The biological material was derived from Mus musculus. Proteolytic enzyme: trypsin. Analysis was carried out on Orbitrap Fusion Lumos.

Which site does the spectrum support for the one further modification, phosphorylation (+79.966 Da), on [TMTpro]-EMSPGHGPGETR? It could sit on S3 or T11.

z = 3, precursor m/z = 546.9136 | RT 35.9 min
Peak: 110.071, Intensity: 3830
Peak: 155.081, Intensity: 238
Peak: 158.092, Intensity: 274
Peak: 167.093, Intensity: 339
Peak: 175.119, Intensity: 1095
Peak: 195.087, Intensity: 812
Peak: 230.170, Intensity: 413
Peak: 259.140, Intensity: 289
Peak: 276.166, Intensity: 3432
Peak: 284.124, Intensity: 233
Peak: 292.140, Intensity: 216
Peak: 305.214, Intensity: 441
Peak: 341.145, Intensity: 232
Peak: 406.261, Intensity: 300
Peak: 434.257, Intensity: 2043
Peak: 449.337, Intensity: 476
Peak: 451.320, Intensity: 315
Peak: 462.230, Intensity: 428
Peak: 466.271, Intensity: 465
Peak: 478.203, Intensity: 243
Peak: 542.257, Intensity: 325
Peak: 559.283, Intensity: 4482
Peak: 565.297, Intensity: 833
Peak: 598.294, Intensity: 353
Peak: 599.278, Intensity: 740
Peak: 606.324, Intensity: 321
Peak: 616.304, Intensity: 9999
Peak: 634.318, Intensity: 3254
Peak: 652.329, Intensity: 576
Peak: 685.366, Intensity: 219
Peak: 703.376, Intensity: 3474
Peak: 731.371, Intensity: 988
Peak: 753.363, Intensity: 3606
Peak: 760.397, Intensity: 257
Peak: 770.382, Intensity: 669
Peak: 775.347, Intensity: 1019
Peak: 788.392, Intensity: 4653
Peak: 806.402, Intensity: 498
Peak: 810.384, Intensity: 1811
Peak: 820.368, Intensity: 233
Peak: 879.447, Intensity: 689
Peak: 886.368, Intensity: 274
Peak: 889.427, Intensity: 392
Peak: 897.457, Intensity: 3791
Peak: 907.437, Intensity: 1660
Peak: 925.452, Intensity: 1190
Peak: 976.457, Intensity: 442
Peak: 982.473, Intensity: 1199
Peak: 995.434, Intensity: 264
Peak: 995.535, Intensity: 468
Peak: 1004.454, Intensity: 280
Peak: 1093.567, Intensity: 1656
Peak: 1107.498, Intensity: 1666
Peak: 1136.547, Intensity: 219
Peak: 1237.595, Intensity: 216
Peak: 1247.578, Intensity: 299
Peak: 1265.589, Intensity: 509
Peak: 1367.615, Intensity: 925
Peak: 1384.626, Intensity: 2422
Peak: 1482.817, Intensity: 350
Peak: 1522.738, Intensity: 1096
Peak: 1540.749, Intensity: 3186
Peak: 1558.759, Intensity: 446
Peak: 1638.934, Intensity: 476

Modified at S3: [TMTpro]-EMS[Phospho]PGHGPGETR. y5 at 559.283, y6 at 616.304 and y7 at 753.363 can be explained by S3 but not by T11.

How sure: 0.99
Peak assignments: 110.071 [H immonium], 155.081 [int(PG)], 158.092 [y1-NH3], 167.093 [int(GH-CO)], 175.119 [y1], 195.087 [int(GH)], 259.140 [y2-NH3], 276.166 [y2], 284.124 [int(PGE)], 292.140 [int(PGH)], 305.214 [tag ion], 341.145 [int(GPGE)], 406.261 [a1], 434.257 [b1], 462.230 [y4], 542.257 [y5-NH3], 559.283 [y5], 565.297 [b2], 598.294 [y6-H2O], 599.278 [y6-NH3], 616.304 [y6], 634.318 [b3-H3PO4], 731.371 [b4-H3PO4], 753.363 [y7], 788.392 [b5-H3PO4], 810.384 [y8], 886.368 [b5], 889.427 [y9-H2O], 907.437 [y9], 925.452 [b6-H3PO4], 976.457 [y10-H3PO4], 982.473 [b7-H3PO4], 1107.498 [y11-H3PO4], 1136.547 [b9-H3PO4], 1265.589 [b10-H3PO4]